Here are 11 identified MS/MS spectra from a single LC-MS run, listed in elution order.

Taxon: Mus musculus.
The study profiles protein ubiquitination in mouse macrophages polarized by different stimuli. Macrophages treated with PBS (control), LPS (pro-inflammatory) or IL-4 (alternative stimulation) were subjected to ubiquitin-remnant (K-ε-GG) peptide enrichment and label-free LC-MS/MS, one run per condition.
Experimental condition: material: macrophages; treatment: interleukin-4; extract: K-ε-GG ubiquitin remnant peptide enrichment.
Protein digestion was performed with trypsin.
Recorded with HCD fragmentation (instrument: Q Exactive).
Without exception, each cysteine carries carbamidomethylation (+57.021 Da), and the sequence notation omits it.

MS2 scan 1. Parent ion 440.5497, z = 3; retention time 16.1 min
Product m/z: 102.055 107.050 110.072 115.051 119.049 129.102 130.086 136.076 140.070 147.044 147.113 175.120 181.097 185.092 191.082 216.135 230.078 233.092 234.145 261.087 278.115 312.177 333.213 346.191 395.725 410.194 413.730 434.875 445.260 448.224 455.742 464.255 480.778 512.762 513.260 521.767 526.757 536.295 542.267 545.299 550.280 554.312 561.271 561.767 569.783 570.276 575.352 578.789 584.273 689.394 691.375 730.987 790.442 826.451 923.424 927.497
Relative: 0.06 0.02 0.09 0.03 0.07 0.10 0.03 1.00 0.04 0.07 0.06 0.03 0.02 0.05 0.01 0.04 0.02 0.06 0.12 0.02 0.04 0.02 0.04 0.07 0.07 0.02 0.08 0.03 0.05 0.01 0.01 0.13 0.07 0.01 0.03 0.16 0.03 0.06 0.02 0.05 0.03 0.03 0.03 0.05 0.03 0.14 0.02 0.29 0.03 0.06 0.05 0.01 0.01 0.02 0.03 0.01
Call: YNDTHNK(+114.04)VSK (near certain, 99%)
Peak annotations: 136.076 -> imm Y | 578.789 -> y(9) 2+ | 521.767 -> y(8) 2+ | 570.276 -> y(9)-NH3 2+ | 464.255 -> y(7) 2+ | 234.145 -> y(2) | 129.102 -> y(1)-H2O | 110.072 -> imm H | 413.730 -> y(6) 2+ | 689.394 -> y(5) | 147.113 -> y(1) | 333.213 -> y(3) | 278.115 -> b(2) | 216.135 -> y(2)-H2O | 130.086 -> y(1)-NH3 | 569.783 -> y(9)-H2O 2+ | 513.260 -> y(8)-NH3 2+ | 434.875 -> precursor-NH3 3+ | 230.078 -> int ND | 575.352 -> y(4) | 261.087 -> b(2)-NH3 | 826.451 -> y(6) | 455.742 -> y(7)-NH3 2+ | 512.762 -> y(8)-H2O 2+ | 927.497 -> y(7)

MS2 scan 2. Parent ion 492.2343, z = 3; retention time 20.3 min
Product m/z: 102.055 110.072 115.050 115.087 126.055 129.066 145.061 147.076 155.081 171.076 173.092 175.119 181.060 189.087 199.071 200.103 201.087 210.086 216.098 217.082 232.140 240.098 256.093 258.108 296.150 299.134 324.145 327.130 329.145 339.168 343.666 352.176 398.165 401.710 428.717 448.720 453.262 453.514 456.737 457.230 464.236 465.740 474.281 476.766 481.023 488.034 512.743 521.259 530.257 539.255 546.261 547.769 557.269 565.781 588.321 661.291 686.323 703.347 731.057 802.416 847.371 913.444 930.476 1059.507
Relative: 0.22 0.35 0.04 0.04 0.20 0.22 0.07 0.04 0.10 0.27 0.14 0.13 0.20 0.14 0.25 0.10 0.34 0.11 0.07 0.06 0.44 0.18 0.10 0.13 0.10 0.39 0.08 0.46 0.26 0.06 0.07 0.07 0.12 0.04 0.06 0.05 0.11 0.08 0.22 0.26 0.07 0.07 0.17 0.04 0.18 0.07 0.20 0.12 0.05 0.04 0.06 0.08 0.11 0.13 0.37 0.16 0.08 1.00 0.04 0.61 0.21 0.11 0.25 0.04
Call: ESGAAEQVDNK(+114.04)GR (near certain, 99%)
Peak annotations: 703.347 -> y(5) | 802.416 -> y(6) | 327.130 -> b(4)-H2O | 232.140 -> y(2) | 588.321 -> y(4) | 201.087 -> int AE | 457.230 -> y(7)-NH3 2+ | 329.145 -> int AEQ | 199.071 -> b(2)-H2O | 930.476 -> y(7) | 102.055 -> a(1) | 129.066 -> int GA | 456.737 -> y(7)-H2O 2+ | 240.098 -> int EQ-H2O | 474.281 -> y(3) | 173.092 -> int AE-CO | 189.087 -> a(2) | 175.119 -> y(1) | 258.108 -> int EQ | 565.781 -> y(9) 2+ | 521.259 -> y(8)-H2O 2+ | 398.165 -> b(5)-H2O | 913.444 -> y(7)-NH3 | 557.269 -> y(9)-NH3 2+ | 256.093 -> b(3)-H2O | 200.103 -> int GAA | 686.323 -> y(5)-NH3 | 216.098 -> int SGA | 352.176 -> y(5) 2+ | 145.061 -> int SG | 465.740 -> y(7) 2+ | 343.666 -> y(5)-NH3 2+ | 217.082 -> b(2) | 530.257 -> y(8) 2+ | 401.710 -> y(6) 2+ | 1059.507 -> y(8)

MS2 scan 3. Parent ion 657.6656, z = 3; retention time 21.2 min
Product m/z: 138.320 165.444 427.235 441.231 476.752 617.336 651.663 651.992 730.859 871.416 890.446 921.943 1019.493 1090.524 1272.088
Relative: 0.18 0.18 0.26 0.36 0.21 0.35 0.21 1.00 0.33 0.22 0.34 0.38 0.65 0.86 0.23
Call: KTK(+114.04)SNAHAECLSQVQR (very likely, 85%); else none of these (long shot, 15%)
Peak annotations: 651.992 -> precursor-NH3 3+ | 1090.524 -> y(9) | 1019.493 -> y(8) | 921.943 -> y(15) 2+ | 441.231 -> b(7) 2+ | 617.336 -> y(5) | 890.446 -> y(7) | 871.416 -> y(14) 2+ | 651.663 -> precursor-H2O 3+ | 476.752 -> b(8) 2+

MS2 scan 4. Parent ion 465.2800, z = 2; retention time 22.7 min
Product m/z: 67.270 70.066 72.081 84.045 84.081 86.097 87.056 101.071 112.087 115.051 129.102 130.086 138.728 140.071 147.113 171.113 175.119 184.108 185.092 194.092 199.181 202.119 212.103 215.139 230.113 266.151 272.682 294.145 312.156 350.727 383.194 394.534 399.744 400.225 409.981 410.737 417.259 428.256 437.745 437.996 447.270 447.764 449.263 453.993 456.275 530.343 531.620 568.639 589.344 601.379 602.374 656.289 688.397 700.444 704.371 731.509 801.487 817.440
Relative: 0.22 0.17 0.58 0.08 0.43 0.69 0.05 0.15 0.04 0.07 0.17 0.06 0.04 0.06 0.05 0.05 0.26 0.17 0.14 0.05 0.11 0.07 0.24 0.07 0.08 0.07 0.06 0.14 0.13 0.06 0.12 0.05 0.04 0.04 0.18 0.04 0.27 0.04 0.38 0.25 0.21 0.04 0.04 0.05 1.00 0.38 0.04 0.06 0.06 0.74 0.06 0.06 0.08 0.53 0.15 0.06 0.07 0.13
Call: QTVALK(+114.04)R (near certain, 99%)
Peak annotations: 456.275 -> precursor-H2O 2+ | 601.379 -> y(4) | 86.097 -> imm L/I | 72.081 -> imm V | 700.444 -> y(5) | 530.343 -> y(3) | 417.259 -> y(2) | 175.119 -> y(1) | 212.103 -> b(2)-H2O | 101.071 -> a(1) | 312.156 -> b(3)-NH3 | 383.194 -> b(4)-NH3 | 84.045 -> imm Q-NH3 | 230.113 -> b(2) | 801.487 -> y(6) | 202.119 -> a(2) | 350.727 -> y(5) 2+ | 171.113 -> int VA | 400.225 -> b(4) | 112.087 -> imm R-NH3

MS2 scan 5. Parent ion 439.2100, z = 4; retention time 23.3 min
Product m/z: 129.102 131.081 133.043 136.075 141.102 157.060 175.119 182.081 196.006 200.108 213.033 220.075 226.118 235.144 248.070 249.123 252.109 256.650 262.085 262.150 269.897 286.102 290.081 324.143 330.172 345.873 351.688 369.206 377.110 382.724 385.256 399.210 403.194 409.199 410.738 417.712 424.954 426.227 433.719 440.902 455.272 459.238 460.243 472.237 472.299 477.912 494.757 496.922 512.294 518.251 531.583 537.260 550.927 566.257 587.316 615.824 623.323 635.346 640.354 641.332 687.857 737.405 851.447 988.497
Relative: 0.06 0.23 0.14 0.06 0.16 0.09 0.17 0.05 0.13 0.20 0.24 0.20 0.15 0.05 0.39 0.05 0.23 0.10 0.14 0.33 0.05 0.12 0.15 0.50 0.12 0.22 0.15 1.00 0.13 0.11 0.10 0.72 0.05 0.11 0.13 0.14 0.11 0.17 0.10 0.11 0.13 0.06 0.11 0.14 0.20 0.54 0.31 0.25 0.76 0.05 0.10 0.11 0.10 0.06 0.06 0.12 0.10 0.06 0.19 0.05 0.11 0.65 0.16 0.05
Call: SCEFK(+114.04)HNPQLHSR (near certain, 99%)
Peak annotations: 369.206 -> y(6) 2+ | 512.294 -> y(4) | 399.210 -> y(3) | 737.405 -> y(6) | 248.070 -> b(2) | 262.150 -> y(2) | 494.757 -> y(8) 2+ | 252.109 -> int HN | 220.075 -> a(2) | 200.108 -> y(3) 2+ | 640.354 -> y(5) | 175.119 -> y(1) | 426.227 -> y(7) 2+ | 851.447 -> y(7) | 290.081 -> int CE | 226.118 -> int PQ | 262.085 -> int CE-CO | 417.712 -> y(7)-NH3 2+ | 133.043 -> imm C(cam) | 377.110 -> b(3) | 615.824 -> y(9) 2+ | 330.172 -> y(8) 3+ | 623.323 -> y(5)-NH3 | 256.650 -> y(4) 2+ | 988.497 -> y(8)

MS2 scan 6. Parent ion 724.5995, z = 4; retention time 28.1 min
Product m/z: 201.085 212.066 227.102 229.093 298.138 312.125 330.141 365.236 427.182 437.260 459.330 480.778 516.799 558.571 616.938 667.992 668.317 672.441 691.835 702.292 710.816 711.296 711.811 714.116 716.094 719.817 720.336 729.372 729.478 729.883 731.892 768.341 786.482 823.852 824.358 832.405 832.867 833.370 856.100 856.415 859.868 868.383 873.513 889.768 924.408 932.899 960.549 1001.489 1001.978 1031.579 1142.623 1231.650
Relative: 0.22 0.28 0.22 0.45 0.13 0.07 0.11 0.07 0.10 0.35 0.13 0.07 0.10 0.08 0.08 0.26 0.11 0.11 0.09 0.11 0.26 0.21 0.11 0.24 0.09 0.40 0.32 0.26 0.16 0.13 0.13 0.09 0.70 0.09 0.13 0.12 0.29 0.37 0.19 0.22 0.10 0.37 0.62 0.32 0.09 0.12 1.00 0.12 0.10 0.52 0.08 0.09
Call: NNTAK(+114.04)NHPGSDTSPEAEASSGGGGVALKK (near certain, 99%)
Peak annotations: 960.549 -> y(11) | 786.482 -> y(9) | 873.513 -> y(10) | 1031.579 -> y(12) | 229.093 -> b(2) | 719.817 -> b(13) 2+ | 868.383 -> b(16) 2+ | 833.370 -> b(15) 2+ isotope | 437.260 -> y(10) 2+ | 720.336 -> precursor-NH3 4+ | 889.768 -> y(27) 3+ | 832.867 -> b(15) 2+ | 212.066 -> b(2)-NH3 | 729.372 -> y(16) 2+ | 710.816 -> b(13)-H2O 2+ | 667.992 -> y(22) 3+ | 227.102 -> int PE | 201.085 -> int EA | 711.296 -> b(13)-NH3 2+ | 856.100 -> y(26) 3+ | 298.138 -> int PEA | 824.358 -> b(15)-NH3 2+ | 459.330 -> y(4) | 832.405 -> y(25) 3+ | 932.899 -> b(17) 2+ | 1001.489 -> y(22) 2+ | 672.441 -> y(7) | 330.141 -> b(3) | 427.182 -> int PEAE | 859.868 -> b(16)-NH3 2+ | 1231.650 -> y(14) | 823.852 -> b(15)-H2O 2+ | 768.341 -> b(14) 2+ | 1142.623 -> y(13)-H2O | 312.125 -> b(3)-H2O | 480.778 -> y(11) 2+ | 365.236 -> y(8) 2+

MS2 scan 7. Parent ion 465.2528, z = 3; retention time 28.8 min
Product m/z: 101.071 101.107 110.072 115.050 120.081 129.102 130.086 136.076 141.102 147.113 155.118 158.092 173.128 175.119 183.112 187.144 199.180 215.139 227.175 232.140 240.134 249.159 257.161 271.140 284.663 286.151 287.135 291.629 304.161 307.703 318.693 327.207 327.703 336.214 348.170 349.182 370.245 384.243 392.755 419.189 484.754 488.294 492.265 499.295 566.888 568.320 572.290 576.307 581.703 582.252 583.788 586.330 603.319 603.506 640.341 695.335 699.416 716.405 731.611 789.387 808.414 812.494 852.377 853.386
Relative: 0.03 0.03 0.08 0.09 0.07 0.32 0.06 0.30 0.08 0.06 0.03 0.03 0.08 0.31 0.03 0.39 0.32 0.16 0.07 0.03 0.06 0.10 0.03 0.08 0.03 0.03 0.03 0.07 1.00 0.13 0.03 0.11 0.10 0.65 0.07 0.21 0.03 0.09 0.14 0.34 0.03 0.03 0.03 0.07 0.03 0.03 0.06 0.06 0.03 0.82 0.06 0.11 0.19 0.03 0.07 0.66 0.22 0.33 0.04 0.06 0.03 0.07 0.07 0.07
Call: KQK(+114.04)SILYDER (near certain, 98%)
Peak annotations: 304.161 -> y(2) | 582.252 -> y(4) | 695.335 -> y(5) | 419.189 -> y(3) | 199.180 -> int IL-CO | 175.119 -> y(1) | 136.076 -> imm Y | 699.416 -> b(5) | 586.330 -> b(4) | 120.081 -> b(2)-H2O 2+ | 291.629 -> y(4) 2+ | 499.295 -> b(3) | 348.170 -> y(5) 2+ | 812.494 -> b(6) | 227.175 -> int IL | 240.134 -> b(2)-NH3 | 257.161 -> b(2) | 287.135 -> y(2)-NH3 | 286.151 -> y(2)-H2O | 158.092 -> y(1)-NH3 | 808.414 -> y(6) | 284.663 -> b(4)-H2O 2+ | 101.107 -> a(1) | 101.071 -> imm Q | 568.320 -> b(4)-H2O

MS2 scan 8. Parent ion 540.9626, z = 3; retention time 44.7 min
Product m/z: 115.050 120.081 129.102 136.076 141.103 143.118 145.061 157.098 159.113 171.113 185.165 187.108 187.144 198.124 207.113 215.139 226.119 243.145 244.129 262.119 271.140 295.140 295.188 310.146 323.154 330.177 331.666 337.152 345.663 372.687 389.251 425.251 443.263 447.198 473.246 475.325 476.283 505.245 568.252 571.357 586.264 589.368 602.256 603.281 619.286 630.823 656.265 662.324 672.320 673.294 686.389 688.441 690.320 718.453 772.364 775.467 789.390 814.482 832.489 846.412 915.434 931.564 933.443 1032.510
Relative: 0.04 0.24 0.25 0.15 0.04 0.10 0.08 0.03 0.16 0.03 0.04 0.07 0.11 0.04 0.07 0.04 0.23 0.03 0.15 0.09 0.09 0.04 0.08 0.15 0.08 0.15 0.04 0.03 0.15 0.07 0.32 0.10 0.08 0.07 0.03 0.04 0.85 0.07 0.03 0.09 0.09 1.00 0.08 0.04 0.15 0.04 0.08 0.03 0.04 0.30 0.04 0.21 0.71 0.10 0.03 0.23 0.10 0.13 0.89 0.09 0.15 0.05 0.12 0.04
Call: DKNFNAVGSVLSK(+114.04)K (very likely, 95%)
Peak annotations: 589.368 -> y(4) | 832.489 -> y(7) | 476.283 -> y(3) | 690.320 -> b(6) | 389.251 -> y(2) | 673.294 -> b(6)-NH3 | 129.102 -> y(1)-H2O | 120.081 -> imm F | 226.119 -> b(2)-H2O | 775.467 -> y(6) | 688.441 -> y(5) | 159.113 -> int SV-CO | 310.146 -> b(5) 2+ | 345.663 -> b(6) 2+ | 915.434 -> b(9)-H2O | 619.286 -> b(5) | 244.129 -> b(2) | 330.177 -> a(3) | 814.482 -> y(7)-H2O | 933.443 -> b(9) | 425.251 -> int LSK(+114.04)-H2O | 143.118 -> int AV-CO | 789.390 -> b(7) | 571.357 -> y(4)-H2O | 262.119 -> int NF | 846.412 -> b(8) | 443.263 -> int LSK(+114.04) | 602.256 -> b(5)-NH3 | 145.061 -> int GS | 295.188 -> y(4) 2+ | 187.108 -> int SV | 447.198 -> int NFNA | 505.245 -> b(4) | 931.564 -> y(8) | 1032.510 -> b(10) | 157.098 -> int VG | 171.113 -> int AV | 772.364 -> b(7)-NH3 | 337.152 -> b(6)-NH3 2+ | 662.324 -> a(6) | 243.145 -> int KN

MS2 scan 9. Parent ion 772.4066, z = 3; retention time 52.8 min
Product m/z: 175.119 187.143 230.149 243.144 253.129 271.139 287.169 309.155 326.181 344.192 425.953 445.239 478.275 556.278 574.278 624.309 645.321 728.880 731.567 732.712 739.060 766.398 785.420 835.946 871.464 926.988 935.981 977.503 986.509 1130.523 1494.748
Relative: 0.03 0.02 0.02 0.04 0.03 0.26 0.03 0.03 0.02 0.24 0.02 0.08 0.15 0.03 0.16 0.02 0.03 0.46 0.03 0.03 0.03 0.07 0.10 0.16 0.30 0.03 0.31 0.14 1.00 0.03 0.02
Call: TK(+114.04)TEATIPLVPGRDEDFVGR (very likely, 90%)
Peak annotations: 986.509 -> y(18) 2+ | 728.880 -> y(13) 2+ | 935.981 -> y(17) 2+ | 871.464 -> y(16) 2+ | 344.192 -> b(2) | 835.946 -> y(15) 2+ | 574.278 -> b(4) | 478.275 -> y(4) | 977.503 -> y(18)-H2O 2+ | 785.420 -> y(14) 2+ | 445.239 -> b(3) | 766.398 -> precursor-H2O 3+ | 175.119 -> y(1) | 1130.523 -> y(10)-NH3 | 645.321 -> b(5) | 926.988 -> y(17)-H2O 2+ | 556.278 -> b(4)-H2O | 326.181 -> b(2)-H2O

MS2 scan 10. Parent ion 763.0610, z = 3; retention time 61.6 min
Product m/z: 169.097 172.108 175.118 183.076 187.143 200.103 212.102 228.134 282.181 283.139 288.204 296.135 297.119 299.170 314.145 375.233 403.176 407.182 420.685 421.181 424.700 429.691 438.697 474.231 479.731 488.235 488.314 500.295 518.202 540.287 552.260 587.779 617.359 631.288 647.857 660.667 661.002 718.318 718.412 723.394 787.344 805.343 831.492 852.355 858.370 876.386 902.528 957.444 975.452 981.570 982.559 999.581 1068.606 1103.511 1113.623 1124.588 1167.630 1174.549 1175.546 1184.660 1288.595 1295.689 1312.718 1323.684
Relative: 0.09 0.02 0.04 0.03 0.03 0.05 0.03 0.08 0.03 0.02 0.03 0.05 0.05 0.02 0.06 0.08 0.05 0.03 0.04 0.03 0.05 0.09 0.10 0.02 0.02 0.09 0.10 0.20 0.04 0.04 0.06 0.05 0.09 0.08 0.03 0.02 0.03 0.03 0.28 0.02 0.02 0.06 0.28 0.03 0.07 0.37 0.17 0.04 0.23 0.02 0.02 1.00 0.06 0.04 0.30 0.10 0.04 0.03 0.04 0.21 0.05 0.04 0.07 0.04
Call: CK(+114.04)DISSAVQANPALTELSLR (near certain, 99%)
Peak annotations: 999.581 -> y(9) | 876.386 -> b(7) | 1113.623 -> y(10) | 831.492 -> y(7) | 718.412 -> y(6) | 975.452 -> b(8) | 1184.660 -> y(11) | 500.295 -> y(9) 2+ | 902.528 -> y(8) | 488.314 -> y(4) | 438.697 -> b(7) 2+ | 169.097 -> int PA | 488.235 -> b(8) 2+ | 429.691 -> b(7)-H2O 2+ | 617.359 -> y(5) | 375.233 -> y(3) | 631.288 -> b(4) | 228.134 -> int VQ | 858.370 -> b(7)-H2O | 1312.718 -> y(12) | 552.260 -> b(9) 2+ | 314.145 -> int QAN | 805.343 -> b(6) | 1288.595 -> b(11) | 200.103 -> int QA | 403.176 -> b(2) | 587.779 -> b(10) 2+ | 175.118 -> y(1) | 518.202 -> b(3) | 1295.689 -> y(12)-NH3 | 1103.511 -> b(9) | 1167.630 -> y(11)-NH3 | 1175.546 -> b(10) isotope | 957.444 -> b(8)-H2O | 1174.549 -> b(10) | 288.204 -> y(2) | 212.102 -> int NP | 282.181 -> int PAL | 647.857 -> y(12)-H2O 2+ | 718.318 -> b(5) | 787.344 -> b(6)-H2O | 172.108 -> int QA-CO | 283.139 -> int ANP | 982.559 -> y(9)-NH3 | 981.570 -> y(9)-H2O | 299.170 -> int AVQ

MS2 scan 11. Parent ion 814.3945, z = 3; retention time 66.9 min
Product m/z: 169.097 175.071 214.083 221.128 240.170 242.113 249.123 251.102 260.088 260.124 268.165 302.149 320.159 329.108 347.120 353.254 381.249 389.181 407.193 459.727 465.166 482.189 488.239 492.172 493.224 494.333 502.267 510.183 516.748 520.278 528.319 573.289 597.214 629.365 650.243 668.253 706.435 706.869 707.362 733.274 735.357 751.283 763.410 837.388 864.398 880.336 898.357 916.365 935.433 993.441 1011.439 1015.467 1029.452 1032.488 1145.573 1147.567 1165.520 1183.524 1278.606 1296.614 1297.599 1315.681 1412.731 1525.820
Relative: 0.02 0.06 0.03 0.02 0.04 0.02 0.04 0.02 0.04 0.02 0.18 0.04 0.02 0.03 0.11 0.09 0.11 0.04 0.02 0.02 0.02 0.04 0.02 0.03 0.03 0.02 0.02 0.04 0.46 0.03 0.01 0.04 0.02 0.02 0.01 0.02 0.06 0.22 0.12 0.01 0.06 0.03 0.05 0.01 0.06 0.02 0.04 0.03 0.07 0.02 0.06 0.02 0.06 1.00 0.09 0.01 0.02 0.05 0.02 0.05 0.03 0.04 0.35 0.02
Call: SSGDYSATFLPGLIPAEK(+114.04)CTGR (near certain, 99%)
Peak annotations: 1032.488 -> y(8) | 516.748 -> y(8) 2+ | 1412.731 -> y(12) | 706.869 -> y(12) 2+ | 268.165 -> int LPG | 347.120 -> b(4) | 381.249 -> int LPGL | 1145.573 -> y(9) | 935.433 -> y(7) | 175.071 -> b(2) | 1029.452 -> b(10) | 864.398 -> y(6) | 735.357 -> y(5) | 1011.439 -> b(10)-H2O | 763.410 -> y(13) 2+ | 1183.524 -> b(12) | 1296.614 -> b(13) | 1315.681 -> y(11) | 482.189 -> a(5) | 302.149 -> int ATF-H2O | 249.123 -> int TF | 510.183 -> b(5) | 260.088 -> int SGD | 898.357 -> b(9)-H2O | 573.289 -> y(9) 2+ | 329.108 -> b(4)-H2O | 214.083 -> b(3)-H2O | 492.172 -> b(5)-H2O | 916.365 -> b(9) | 493.224 -> y(4) | 751.283 -> b(8)-H2O | 407.193 -> int SATF | 320.159 -> int ATF | 169.097 -> int PA | 251.102 -> int YS | 1278.606 -> b(13)-H2O | 1525.820 -> y(13) | 260.124 -> int SAT | 1015.467 -> y(8)-NH3 | 668.253 -> b(7) | 242.113 -> int SAT-H2O | 221.128 -> int TF-CO | 1165.520 -> b(12)-H2O | 597.214 -> b(6) | 650.243 -> b(7)-H2O